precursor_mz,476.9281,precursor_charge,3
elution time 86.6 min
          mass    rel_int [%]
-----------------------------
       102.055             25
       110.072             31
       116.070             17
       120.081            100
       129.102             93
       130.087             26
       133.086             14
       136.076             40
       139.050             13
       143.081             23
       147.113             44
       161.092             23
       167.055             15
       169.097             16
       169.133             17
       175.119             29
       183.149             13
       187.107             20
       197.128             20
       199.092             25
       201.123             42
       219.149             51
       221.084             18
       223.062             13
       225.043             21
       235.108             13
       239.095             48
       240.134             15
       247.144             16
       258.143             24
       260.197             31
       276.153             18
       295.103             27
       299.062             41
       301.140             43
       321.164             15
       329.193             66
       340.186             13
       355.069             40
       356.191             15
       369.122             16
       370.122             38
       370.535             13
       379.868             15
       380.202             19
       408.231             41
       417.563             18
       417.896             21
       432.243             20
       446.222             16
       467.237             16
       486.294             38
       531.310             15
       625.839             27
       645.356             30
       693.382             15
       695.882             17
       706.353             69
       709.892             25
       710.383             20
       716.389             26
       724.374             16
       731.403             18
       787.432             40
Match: STSVAPVAANVGDLK
Confidence in the match: very high
Alternatives: none
PTMs: none; Chemical formula: C61H105N17O22; Precursor mass error: +0.3 ppm; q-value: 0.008; Stretches of unproven order: S1-A5, P6-V7, G12-D13
Interpreted peaks:
y(1)+: 147.113
y(2)+: 260.197
y(4)+: 432.243
y(5)+: 531.310
y(6)+: 645.356
y(7)+: 716.389
y(8)+: 787.432
b(5)+: 446.222
y(1)-H2O+: 129.102
y(1)-NH3+: 130.087
a(2)+: 161.092

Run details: Organism: Arabidopsis thaliana. The digestion used trypsin. For these measurements the instrument was Q Exactive and fragmentation was done by HCD.